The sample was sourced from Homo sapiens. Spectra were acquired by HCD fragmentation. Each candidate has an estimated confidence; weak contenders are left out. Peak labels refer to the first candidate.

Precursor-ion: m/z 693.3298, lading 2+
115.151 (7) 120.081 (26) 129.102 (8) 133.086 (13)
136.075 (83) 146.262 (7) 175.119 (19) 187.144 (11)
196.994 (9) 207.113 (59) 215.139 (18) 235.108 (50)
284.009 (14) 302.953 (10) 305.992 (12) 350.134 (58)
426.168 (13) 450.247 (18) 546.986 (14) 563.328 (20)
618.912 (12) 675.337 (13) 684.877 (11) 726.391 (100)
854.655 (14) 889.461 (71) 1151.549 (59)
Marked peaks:
175.12 → y1
450.25 → y3
563.33 → y4
726.39 → y5
889.46 → y6
1151.55 → y8
235.11 → b2
350.13 → b3
207.11 → a2
426.17 → internal-YDF
120.08 → F immonium
136.08 → Y immonium
Likeliest peptide: AYDFYYLFQR
Conf.: firm, 99%
Modified residues: none
Theoretical neutral mass: 1384.6452 Da
Error: -0.1 ppm
Intensity explained: 77%
Bond coverage: 7 of 9
Protein: Tyrosine--tRNA ligase, mitochondrial (YARS2, Q9Y2Z4)
Organism: Homo sapiens
Neutral mass: 1384.645 Da
Residues whose order the peaks leave open: A1-Y2, F8-Q9